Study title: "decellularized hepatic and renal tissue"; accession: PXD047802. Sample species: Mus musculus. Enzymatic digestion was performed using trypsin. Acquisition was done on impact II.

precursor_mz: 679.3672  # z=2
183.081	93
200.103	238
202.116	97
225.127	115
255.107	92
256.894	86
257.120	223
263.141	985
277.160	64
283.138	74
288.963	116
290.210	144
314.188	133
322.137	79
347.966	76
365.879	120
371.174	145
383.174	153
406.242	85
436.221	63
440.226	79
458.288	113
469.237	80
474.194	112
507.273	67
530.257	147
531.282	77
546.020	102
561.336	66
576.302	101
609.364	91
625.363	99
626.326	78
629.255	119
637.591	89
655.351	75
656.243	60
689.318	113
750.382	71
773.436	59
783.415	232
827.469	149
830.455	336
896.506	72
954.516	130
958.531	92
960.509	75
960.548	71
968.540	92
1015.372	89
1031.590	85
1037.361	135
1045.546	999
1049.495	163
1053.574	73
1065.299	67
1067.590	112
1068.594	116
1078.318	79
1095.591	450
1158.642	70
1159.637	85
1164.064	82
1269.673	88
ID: AQLSQGTRPGVPF
How sure: 0.70
Other possibilities: something else (confidence 0.30)
Ion assignments: 200.103 is b2; 263.141 is y2; 655.351 is y6-NH3; 773.436 is y7; 830.455 is y8; 1045.546 is y10; 1095.591 is b11; 1158.642 is y11; 1159.637 is y11 iso1; 1269.673 is y12-NH3